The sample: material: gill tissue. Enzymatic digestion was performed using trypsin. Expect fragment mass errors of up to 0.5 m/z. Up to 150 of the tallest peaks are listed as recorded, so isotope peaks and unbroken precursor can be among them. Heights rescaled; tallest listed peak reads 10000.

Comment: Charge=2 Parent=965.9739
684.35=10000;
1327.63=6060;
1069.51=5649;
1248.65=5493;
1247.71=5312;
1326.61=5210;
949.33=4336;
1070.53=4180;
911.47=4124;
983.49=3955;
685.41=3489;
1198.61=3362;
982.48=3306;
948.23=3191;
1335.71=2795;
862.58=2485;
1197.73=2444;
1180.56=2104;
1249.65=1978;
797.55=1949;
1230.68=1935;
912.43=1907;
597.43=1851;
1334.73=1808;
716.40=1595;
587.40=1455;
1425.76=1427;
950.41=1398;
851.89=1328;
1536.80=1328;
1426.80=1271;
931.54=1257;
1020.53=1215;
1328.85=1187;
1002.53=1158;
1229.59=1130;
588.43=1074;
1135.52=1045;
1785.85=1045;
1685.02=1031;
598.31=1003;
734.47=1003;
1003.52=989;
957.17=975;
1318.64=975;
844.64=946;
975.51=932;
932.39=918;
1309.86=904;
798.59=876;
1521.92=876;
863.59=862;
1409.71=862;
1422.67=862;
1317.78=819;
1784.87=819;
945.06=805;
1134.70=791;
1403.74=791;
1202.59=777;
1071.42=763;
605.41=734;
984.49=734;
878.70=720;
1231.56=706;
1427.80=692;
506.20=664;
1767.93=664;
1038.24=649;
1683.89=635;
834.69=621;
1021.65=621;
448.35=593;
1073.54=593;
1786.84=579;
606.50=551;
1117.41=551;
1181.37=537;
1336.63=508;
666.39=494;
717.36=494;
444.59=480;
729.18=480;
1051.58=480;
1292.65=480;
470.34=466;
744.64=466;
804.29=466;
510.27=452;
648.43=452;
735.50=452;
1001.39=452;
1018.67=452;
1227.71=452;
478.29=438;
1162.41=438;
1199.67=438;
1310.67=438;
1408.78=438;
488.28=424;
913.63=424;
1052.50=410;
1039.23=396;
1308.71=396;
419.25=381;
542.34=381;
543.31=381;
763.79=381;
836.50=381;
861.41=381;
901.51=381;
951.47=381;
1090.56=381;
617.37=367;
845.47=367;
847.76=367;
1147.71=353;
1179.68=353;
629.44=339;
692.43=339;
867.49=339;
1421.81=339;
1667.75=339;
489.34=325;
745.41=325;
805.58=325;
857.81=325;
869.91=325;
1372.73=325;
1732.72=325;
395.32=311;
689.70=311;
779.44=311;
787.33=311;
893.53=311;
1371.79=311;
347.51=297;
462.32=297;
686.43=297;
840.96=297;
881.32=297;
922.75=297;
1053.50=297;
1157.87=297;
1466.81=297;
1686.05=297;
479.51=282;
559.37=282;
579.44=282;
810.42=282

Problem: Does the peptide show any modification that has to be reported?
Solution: None.

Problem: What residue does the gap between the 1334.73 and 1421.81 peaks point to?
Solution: The gap equals 87.08 and corresponds to serine (S), which has a residue mass of 87.03.

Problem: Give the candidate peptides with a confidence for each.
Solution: GTAYLVEQSANISSDFTK
Estimated confidence: very strong, 99%

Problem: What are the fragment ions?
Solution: 395.32 [y3], 478.29 [a5], 488.28 [b5-H2O], 506.20 [b5], 510.27 [y4], 587.40 [b6-H2O], 597.43 [y5], 605.41 [b6], 666.39 [y6-H2O], 684.35 [y6], 685.41 [y6 13C], 716.40 [b7-H2O], 717.36 [b7-H2O 13C], 734.47 [b7], 735.50 [b7 13C], 779.44 [y7-H2O], 797.55 [y7], 798.59 [y7 13C], 844.64 [b8-H2O], 862.58 [b8], 863.59 [b8 13C], 893.53 [y8-H2O], 911.47 [y8], 912.43 [y8 13C], 931.54 [b9-H2O], 932.39 [b9-H2O 13C], 949.33 [b9], 950.41 [b9 13C], 957.17 [parent-H2O++], 982.48 [y9], 1002.53 [b10-H2O], 1020.53 [b10], 1021.65 [b10 13C], 1051.58 [y10-H2O], 1069.51 [y10], 1070.53 [y10 13C], 1134.70 [b11], 1179.68 [y11-H2O], 1180.56 [y11-NH3], 1181.37 [y11-NH3 13C], 1197.73 [y11], 1229.59 [b12-H2O], 1230.68 [b12-NH3], 1231.56 [b12-NH3 13C], 1247.71 [b12], 1308.71 [y12-H2O], 1317.78 [b13-NH3], 1326.61 [y12], 1334.73 [b13], 1403.74 [b14-H2O], 1408.78 [y13-NH3], 1421.81 [b14], 1425.76 [y13], 1426.80 [y13 13C], 1536.80 [b15], 1767.93 [b17-NH3], 1784.87 [b17], 1785.85 [b17 13C]

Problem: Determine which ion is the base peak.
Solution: m/z 684.35 is identified as y6, representing the last 6 residues (SSDFTK), charge 1+.